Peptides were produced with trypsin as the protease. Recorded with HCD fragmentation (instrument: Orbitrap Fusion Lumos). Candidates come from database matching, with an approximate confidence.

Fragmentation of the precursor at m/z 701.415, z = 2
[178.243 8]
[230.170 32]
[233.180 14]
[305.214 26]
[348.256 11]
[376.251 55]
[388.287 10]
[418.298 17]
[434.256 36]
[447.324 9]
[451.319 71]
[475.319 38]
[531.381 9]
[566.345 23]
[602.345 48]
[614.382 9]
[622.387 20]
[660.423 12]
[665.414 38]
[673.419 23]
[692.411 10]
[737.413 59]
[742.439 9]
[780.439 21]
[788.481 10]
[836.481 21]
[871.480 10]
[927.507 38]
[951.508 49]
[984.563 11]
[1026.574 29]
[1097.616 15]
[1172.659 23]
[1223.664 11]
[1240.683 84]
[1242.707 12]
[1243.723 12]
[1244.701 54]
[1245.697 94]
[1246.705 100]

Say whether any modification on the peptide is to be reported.
Yes: a TMTpro tag on the N-terminus and a TMTpro tag on K7.

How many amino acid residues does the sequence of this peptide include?
The peptide is 7 residues long.

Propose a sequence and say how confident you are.
- [TMTpro]-AVFDVDK[TMTpro]	very high, 99%

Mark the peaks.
{"305.214": "cleaved tag", "348.256": "a1", "376.251": "b1", "447.324": "a2", "451.319": "y1", "475.319": "b2", "566.345": "y2", "622.387": "b3", "665.414": "y3", "692.411": "prec-H2O 2+", "737.413": "b4", "780.439": "y4", "836.481": "b5", "927.507": "y5", "951.508": "b6", "1026.574": "y6"}

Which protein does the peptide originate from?
Succinyl-CoA:3-ketoacid coenzyme A transferase 1, mitochondrial (OXCT1, P55809), residues 474 to 480.